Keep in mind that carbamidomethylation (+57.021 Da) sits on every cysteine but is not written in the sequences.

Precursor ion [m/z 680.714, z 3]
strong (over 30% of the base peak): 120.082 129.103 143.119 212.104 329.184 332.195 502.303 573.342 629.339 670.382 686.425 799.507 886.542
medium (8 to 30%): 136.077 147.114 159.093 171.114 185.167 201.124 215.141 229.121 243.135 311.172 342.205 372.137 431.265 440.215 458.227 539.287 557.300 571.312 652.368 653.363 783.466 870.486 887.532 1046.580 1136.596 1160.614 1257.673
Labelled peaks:
147.114: y1+
332.195: y3+
431.265: y4+
502.303: y5+
573.342: y6+
686.425: y7+
799.507: y8+
886.542: y9+
1046.580: y10+
1160.614: y11+
1257.673: y12+
629.339: y12++
201.124: b2+
329.184: b3+
571.312: b5+
670.382: b6+
783.466: b7+
129.103: y1-H2O+
311.172: b3-H2O+
652.368: b6-H2O+
143.119: internal AV-CO
171.114: internal AV
212.104: internal PN
215.141: internal IE-CO
229.121: internal EV
243.135: internal IE
342.205: internal IEV
372.137: internal PNC
458.227: internal SQIE
Shortlist:
1. LSQIEVIPNCSILAAVGQK [0.99]
Mods: only the fixed ones | Calculated monoisotopic mass: 2039.1085 Da | Cleavages seen: 15 of 18 | Order taken from the database: L1-S2, I4-E5, G17-Q18

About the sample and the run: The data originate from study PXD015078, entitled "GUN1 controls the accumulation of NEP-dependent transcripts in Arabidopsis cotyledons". Organism: Arabidopsis thaliana. Recorded for this sample: strain: Col-0; genotype: wild type; material: seedlings (cotyledons); treatment: lincomycin; time: 6 days after sowing; extract: soluble protein fraction. Digestion enzyme: trypsin. Run on Q Exactive.